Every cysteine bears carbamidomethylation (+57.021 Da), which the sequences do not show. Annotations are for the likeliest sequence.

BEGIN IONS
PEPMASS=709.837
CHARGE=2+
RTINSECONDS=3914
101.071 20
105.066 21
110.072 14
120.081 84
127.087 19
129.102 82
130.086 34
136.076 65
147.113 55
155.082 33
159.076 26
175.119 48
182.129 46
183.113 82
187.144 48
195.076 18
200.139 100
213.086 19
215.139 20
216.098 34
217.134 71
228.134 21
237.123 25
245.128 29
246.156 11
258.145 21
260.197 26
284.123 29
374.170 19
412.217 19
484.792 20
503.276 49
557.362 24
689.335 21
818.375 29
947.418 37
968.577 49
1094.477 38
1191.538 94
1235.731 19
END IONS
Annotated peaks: y1 at 175.119 | y2 at 246.156 | y4 at 503.276 | y6 at 689.335 | y7 at 818.375 | y8 at 947.418 | y9 at 1094.477 | y10 at 1191.538 | b2 at 228.134 | a1 at 101.071 | a2 at 200.139 | PFE internal at 374.170 | imm(F) at 120.081
First choice: QVPFEEADAWAR
Match probability: 99%
Other possibilities: n/a
Intensity explained: 38% | Bond coverage: 8 of 11 | Source protein: Uncharacterized protein (PTTT1_LOCUS54501, A0A8J9TFV6) | Protein positions: 110-121 | Neutral mass: 1417.659 Da | Stretches of unproven order: Q1-V2, A7-D8, A9-W10
Likely co-fragmented peptide: TGVFASEVTPGIPGEKPVTIK/3 at m/z 709.73, with y1 at 147.113 | b2 at 159.076 | b3 at 258.145 | y2 at 260.197 | y5 at 557.362 | y9 at 968.577 | y12 at 1235.731

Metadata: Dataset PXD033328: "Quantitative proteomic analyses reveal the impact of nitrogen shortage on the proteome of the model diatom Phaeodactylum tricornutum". Biological source: Phaeodactylum tricornutum. Sample conditions: strain: Pt1 CCMP2561; material: cells; time: 7 days. Enzyme used for proteolysis: trypsin. Instrument used: Q Exactive HF. Fragmentation used: HCD.